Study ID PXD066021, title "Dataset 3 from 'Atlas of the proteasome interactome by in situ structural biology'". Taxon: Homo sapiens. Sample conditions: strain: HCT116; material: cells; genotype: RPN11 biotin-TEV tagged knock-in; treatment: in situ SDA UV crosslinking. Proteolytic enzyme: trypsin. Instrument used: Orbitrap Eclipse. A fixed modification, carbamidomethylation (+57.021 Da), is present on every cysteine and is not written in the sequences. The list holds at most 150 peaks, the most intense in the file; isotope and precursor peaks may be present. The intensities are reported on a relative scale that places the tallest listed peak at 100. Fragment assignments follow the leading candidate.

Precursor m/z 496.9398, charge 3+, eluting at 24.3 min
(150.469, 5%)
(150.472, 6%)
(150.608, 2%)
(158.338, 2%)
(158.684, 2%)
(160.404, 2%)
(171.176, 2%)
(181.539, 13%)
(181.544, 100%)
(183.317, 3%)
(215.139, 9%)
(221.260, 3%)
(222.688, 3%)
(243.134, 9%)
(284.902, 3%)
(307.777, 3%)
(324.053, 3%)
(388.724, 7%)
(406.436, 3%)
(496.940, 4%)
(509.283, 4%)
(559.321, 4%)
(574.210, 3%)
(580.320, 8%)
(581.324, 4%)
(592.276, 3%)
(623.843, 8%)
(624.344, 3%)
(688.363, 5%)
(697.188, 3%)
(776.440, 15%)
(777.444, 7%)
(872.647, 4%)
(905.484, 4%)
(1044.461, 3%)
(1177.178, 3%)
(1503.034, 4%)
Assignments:
a2	215.139
b2	243.134
y8^2	388.724
p^3	496.940
y5	509.283
y11^2	559.321
y6	580.320
y6 13C	581.324
y12^2	623.843
y12^2 13C	624.344
y13^2	688.363
y8	776.440
y8 13C	777.444
y9	905.484
ID: IEELVEPVAAHGPK
Estimated probability: 99%
Modified residues: none | Calculated monoisotopic mass: 1487.7984 Da | Matched intensity: 34% | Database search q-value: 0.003 | Species: Homo sapiens | Neutral mass: 1487.798 Da | Order taken from the database: L4-V5, P7-V8, A10-K14